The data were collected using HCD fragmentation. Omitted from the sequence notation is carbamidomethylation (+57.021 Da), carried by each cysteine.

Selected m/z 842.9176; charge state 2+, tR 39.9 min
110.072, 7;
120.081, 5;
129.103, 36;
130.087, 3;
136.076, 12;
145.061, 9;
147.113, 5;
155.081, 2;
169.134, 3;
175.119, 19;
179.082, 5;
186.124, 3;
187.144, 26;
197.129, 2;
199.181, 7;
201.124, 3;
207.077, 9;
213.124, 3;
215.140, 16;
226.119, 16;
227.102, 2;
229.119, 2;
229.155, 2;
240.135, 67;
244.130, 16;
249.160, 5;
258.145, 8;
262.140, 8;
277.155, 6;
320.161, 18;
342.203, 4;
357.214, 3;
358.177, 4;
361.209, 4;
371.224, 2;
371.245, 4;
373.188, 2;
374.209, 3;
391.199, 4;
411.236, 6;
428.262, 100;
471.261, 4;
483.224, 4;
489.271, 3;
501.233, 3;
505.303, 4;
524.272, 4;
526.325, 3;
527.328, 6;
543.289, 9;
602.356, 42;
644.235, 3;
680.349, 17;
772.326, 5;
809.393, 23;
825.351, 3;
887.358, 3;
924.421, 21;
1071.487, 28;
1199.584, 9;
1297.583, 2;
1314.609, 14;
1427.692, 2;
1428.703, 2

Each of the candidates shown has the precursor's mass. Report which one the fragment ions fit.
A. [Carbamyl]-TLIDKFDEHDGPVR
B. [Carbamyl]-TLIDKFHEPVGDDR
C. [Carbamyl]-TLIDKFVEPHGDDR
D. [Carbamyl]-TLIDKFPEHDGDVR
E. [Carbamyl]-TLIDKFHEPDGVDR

[Carbamyl]-TLIDKFDEHDGPVR, listed as A.

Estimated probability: 0.99
Peak identities:
mz,ion
110.072,imm H
120.081,imm F
145.061,b1
155.081,int GP
169.134,int PV-CO
175.119,y1
197.129,int PV
201.124,int ID-CO
229.119,int ID
240.135,b2-H2O
244.130,int DK
258.145,b2
342.203,int LID
357.214,int IDK
371.245,y3
391.199,int DKF
411.236,y4-NH3
428.262,y4
543.289,y5
680.349,y6
809.393,y7
924.421,y8
1071.487,y9
1199.584,y10
1297.583,b11-NH3
1314.609,b11
1427.692,y12
1428.703,y12 isotope